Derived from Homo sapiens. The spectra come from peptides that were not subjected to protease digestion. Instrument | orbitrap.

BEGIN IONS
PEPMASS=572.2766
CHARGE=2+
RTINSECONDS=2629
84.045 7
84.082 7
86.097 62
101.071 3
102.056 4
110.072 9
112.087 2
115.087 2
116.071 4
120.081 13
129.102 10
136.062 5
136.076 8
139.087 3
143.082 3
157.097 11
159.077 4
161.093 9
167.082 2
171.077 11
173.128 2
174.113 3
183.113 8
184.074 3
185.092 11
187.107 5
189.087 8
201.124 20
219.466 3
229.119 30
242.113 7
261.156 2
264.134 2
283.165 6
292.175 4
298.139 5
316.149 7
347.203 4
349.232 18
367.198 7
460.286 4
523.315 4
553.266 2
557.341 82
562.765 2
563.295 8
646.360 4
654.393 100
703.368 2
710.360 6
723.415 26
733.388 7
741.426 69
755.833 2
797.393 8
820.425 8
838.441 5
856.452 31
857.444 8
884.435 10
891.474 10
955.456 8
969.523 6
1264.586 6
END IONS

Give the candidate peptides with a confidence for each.
TSASSFQM(ox)LR
Confidence: 0.99

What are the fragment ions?
Imm-Q-17	84.045
Imm-L/I	86.097
Imm-Q	101.071
Imm-R-17	112.087
Imm-F	120.081
a2	161.093
b2-18	171.077
b2	189.087
b3-18	242.113
y4	563.295
y5-64	646.360
y5	710.360
y6	797.393
y7-64	820.425
y7	884.435
y8	955.456

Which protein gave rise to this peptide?
Solute carrier family 35 member F6 (SLC35F6, Q8N357), residues 112 to 121.